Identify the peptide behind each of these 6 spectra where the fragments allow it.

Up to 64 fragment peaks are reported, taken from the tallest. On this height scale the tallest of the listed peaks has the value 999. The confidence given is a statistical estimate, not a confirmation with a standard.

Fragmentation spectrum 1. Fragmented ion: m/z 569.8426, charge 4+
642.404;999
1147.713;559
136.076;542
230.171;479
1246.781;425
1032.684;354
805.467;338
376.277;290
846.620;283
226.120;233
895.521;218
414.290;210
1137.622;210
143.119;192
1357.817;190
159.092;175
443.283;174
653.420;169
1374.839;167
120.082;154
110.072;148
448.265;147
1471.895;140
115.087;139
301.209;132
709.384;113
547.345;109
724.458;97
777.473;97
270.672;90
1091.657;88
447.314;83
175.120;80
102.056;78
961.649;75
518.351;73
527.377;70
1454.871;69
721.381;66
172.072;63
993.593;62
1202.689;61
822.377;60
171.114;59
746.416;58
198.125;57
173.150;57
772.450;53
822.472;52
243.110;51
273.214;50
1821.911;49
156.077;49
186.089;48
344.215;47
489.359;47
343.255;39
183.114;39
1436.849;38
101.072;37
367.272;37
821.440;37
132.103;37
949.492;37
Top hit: (tmt)-AILDYPQVDADLK(tmt)K(tmt)
How sure: secure, 99%
Chemical formula: C96[13C]12H177N20[15N]3O29; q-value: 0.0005; Species: Cupriavidus necator; Measured neutral mass: 2275.341 Da
What each peak is:
* 101.072 = imm. Q
* 136.076 = imm. Y
* 198.125 = PQ-CO internal
* 226.120 = PQ internal
* 230.171 = tag ion
* 273.214 = a1+
* 301.209 = b1+
* 367.272 = y2++
* 376.277 = y1+
* 414.290 = b2+
* 527.377 = b3+
* 642.404 = b4+
* 777.473 = a5+
* 805.467 = b5+
* 846.620 = y3+
* 961.649 = y4+
* 1032.684 = y5+
* 1147.713 = y6+
* 1246.781 = y7+
* 1357.817 = y8-NH3+
* 1374.839 = y8+
* 1454.871 = y9-NH3+
* 1471.895 = y9+

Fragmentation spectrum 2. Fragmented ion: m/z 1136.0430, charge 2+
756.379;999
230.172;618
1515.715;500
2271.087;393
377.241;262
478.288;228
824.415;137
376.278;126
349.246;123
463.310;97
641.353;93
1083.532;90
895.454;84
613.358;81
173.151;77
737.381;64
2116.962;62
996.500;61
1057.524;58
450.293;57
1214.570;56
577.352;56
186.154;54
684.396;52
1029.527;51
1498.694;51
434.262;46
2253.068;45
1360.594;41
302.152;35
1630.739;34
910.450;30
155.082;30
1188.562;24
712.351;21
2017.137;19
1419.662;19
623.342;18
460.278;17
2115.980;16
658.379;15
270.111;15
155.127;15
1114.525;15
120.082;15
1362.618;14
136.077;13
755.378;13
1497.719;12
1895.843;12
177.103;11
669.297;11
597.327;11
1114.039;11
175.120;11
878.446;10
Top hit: (tmt)-FTYDPGFMSTASC(cam)NSK(tmt)
How sure: secure, 99%
Chemical formula: C94[13C]8H153N21[15N]2O31S2; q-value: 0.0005; Species: Cupriavidus necator; Measured neutral mass: 2270.071 Da
What each peak is:
* 120.082 = imm. F
* 136.077 = imm. Y
* 155.082 = PG internal
* 230.172 = tag ion
* 270.111 = DPG internal
* 302.152 = PGF internal
* 349.246 = a1+
* 376.278 = y1+
* 377.241 = b1+
* 450.293 = a2+
* 460.278 = b2-H2O+
* 463.310 = y2+
* 478.288 = b2+
* 577.352 = y3+
* 613.358 = a3+
* 623.342 = b3-H2O+
* 641.353 = b3+
* 737.381 = y4+
* 756.379 = b4+
* 824.415 = y5+
* 895.454 = y6+
* 910.450 = b6+
* 996.500 = y7+
* 1029.527 = a7+
* 1057.524 = b7+
* 1083.532 = y8+
* 1188.562 = b8+
* 1214.570 = y9+
* 1497.719 = y12-H2O+
* 1498.694 = y12-NH3+
* 1515.715 = y12+
* 1630.739 = y13+
* 1895.843 = b15+
* 2271.087 = precursor+

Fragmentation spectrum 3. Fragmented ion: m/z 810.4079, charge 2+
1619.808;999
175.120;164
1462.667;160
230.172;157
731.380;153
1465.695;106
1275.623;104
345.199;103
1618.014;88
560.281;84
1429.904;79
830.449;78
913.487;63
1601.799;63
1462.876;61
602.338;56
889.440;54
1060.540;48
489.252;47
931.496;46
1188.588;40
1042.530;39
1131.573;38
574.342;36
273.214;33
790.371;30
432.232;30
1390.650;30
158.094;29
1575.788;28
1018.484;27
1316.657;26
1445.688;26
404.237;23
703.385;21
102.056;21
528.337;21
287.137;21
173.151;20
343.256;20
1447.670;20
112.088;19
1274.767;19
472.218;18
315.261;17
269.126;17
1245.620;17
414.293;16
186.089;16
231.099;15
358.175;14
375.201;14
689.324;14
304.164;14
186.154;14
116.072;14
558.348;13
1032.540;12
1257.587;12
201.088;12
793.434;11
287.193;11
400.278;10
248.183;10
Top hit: (tmt)-DSGLEVTEANAER
How sure: secure, 99%
Chemical formula: C63[13C]4H111N18[15N]O27; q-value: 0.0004; Species: Cupriavidus necator; Measured neutral mass: 1618.801 Da
What each peak is:
* 102.056 = imm. E
* 112.088 = imm. R-NH3
* 158.094 = y1-NH3+
* 175.120 = y1+
* 230.172 = tag ion
* 287.137 = y2-NH3+
* 304.164 = y2+
* 345.199 = b1+
* 358.175 = y3-NH3+
* 375.201 = y3+
* 404.237 = a2+
* 432.232 = b2+
* 472.218 = y4-NH3+
* 489.252 = b3+
* 560.281 = y5+
* 574.342 = a4+
* 602.338 = b4+
* 689.324 = y6+
* 703.385 = a5+
* 731.380 = b5+
* 790.371 = y7+
* 830.449 = b6+
* 889.440 = y8+
* 913.487 = b7-H2O+
* 931.496 = b7+
* 1018.484 = y9+
* 1032.540 = a8+
* 1042.530 = b8-H2O+
* 1060.540 = b8+
* 1131.573 = b9+
* 1188.588 = y11+
* 1245.620 = b10+
* 1275.623 = y12+
* 1316.657 = b11+
* 1619.808 = precursor+

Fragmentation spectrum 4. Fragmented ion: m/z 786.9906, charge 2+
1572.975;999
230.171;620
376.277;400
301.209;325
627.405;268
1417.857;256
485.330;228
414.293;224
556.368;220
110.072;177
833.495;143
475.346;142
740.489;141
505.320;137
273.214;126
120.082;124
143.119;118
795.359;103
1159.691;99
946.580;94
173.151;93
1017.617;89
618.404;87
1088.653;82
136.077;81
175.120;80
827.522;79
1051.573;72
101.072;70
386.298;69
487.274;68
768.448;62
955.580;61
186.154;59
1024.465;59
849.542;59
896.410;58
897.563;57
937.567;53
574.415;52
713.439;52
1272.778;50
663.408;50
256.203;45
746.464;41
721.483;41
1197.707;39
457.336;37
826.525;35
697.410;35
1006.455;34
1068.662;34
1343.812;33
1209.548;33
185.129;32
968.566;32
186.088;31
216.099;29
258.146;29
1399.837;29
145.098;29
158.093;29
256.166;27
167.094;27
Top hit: (tmt)-ALAAALSQIEK(tmt)
How sure: secure, 99%
Chemical formula: C65[13C]8H127N15[15N]2O20; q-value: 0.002; Species: Cupriavidus necator; Measured neutral mass: 1571.967 Da
What each peak is:
* 101.072 = imm. Q
* 185.129 = LA internal
* 216.099 = SQ internal
* 230.171 = tag ion
* 256.166 = LAA internal
* 273.214 = a1+
* 301.209 = b1+
* 376.277 = y1+
* 386.298 = a2+
* 414.293 = b2+
* 457.336 = a3+
* 485.330 = b3+
* 505.320 = y2+
* 556.368 = b4+
* 618.404 = y3+
* 627.405 = b5+
* 740.489 = b6+
* 746.464 = y4+
* 827.522 = b7+
* 833.495 = y5+
* 937.567 = b8-H2O+
* 946.580 = y6+
* 955.580 = b8+
* 1017.617 = y7+
* 1068.662 = b9+
* 1088.653 = y8+
* 1159.691 = y9+
* 1197.707 = b10+
* 1272.778 = y10+
* 1572.975 = precursor+

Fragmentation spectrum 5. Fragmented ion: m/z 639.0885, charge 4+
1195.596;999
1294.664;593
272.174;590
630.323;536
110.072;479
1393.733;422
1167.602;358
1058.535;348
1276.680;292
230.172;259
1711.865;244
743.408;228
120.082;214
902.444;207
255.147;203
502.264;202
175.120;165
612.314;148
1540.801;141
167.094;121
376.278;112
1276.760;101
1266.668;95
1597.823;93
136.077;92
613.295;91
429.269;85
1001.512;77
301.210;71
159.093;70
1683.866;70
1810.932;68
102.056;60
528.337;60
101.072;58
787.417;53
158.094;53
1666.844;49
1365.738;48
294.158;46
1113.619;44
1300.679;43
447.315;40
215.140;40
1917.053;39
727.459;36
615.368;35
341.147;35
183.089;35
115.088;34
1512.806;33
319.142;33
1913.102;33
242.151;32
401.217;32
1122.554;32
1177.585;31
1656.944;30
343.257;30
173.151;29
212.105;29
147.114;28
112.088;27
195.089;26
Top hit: (tmt)-AQVSGDDVGHVVFGNVIQTEPR
How sure: secure, 99%
Chemical formula: C108[13C]4H178N31[15N]O36; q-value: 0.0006; Species: Cupriavidus necator; Measured neutral mass: 2552.325 Da
What each peak is:
* 101.072 = imm. Q
* 102.056 = imm. E
* 110.072 = imm. H
* 112.088 = imm. R-NH3
* 120.082 = imm. F
* 158.094 = y1-NH3+
* 167.094 = GH-CO internal
* 175.120 = y1+
* 195.089 = GH internal
* 230.172 = tag ion
* 242.151 = IQ internal
* 255.147 = y2-NH3+
* 272.174 = y2+
* 294.158 = VGH internal
* 301.210 = b1+
* 319.142 = FGN internal
* 401.217 = y3+
* 429.269 = b2+
* 502.264 = y4+
* 528.337 = b3+
* 612.314 = y5-H2O+
* 613.295 = y5-NH3+
* 615.368 = b4+
* 630.323 = y5+
* 743.408 = y6+
* 787.417 = b6+
* 902.444 = b7+
* 1001.512 = b8+
* 1058.535 = b9+
* 1167.602 = a10+
* 1177.585 = b10-H2O+
* 1195.596 = b10+
* 1266.668 = a11+
* 1294.664 = b11+
* 1365.738 = a12+
* 1393.733 = b12+
* 1512.806 = a13+
* 1540.801 = b13+
* 1597.823 = b14+
* 1683.866 = a15+
* 1711.865 = b15+
* 1810.932 = b16+

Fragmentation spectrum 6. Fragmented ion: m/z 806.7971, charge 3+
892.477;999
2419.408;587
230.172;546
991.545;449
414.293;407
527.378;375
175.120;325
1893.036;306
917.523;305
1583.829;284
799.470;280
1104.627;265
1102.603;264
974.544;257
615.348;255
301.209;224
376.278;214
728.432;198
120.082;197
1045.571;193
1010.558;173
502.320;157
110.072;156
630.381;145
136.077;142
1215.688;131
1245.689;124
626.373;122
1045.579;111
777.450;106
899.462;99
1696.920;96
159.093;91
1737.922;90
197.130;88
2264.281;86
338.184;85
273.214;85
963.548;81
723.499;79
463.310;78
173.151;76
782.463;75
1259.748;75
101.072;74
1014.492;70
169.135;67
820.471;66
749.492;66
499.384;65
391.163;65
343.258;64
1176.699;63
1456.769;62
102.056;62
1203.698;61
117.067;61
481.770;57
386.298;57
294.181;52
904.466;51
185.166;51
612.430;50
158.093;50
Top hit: (tmt)-VGILHSLSGTM(ox)AISETSLK(tmt)
How sure: uncertain, 60%
Other candidates: another sequence or form - uncertain, 40%
Measured neutral mass: 2417.369 Da
What each peak is:
* 102.056 = imm. E
* 110.072 = imm. H
* 230.172 = tag ion
* 376.278 = y1+
* 612.430 = b4+
* 749.492 = b5+
* 1045.571 = y18++
* 1176.699 = b10-H2O+

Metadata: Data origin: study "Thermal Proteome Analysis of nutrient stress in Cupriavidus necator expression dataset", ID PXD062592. Sample organism: Cupriavidus necator H16. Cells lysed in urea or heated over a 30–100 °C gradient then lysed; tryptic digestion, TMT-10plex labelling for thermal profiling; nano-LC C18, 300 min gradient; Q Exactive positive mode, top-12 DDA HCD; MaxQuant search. The peptides result from digestion with trypsin. Instrument: Q Exactive. Processing: isotope clusters collapsed and converted to charge 1; other peaks left as measured.